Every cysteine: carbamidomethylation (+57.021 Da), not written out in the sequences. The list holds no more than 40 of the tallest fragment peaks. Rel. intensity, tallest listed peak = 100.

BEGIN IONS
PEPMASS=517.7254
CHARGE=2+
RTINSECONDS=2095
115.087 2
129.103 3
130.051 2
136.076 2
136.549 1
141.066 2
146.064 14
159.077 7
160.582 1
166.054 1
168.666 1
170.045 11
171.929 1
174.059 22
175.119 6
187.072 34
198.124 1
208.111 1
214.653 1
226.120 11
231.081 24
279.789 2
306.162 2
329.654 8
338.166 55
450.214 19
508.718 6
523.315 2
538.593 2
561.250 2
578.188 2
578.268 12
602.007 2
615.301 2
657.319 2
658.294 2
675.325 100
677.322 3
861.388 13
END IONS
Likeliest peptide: (ac)-MGEPQGSMR
Certainty: 99%
Alternative assignments: none found
Mods: acetylation on the N-terminus | Error: +4.0 ppm | Share of listed intensity explained: 89% | Backbone bonds with an ion: 7 of 8 | Protein: GDP-L-fucose synthase (GFUS, Q13630) | Neutral mass: 1033.436 Da
Marked peaks:
- 146.064: a(1)
- 159.077: internal GE-CO
- 174.059: b(1)
- 175.119: y(1)
- 187.072: internal GE
- 198.124: internal PQ-CO
- 226.120: internal PQ
- 231.081: b(2)
- 306.162: y(2)
- 329.654: y(6)-NH3++
- 338.166: y(6)++
- 450.214: y(4)
- 508.718: p-H2O++
- 561.250: y(5)-NH3
- 578.268: y(5)
- 657.319: y(6)-H2O
- 658.294: y(6)-NH3
- 675.325: y(6)
- 861.388: y(8)

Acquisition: The sample is from Homo sapiens. The peptides come from proteins digested with trypsin. Fragmentation used: HCD.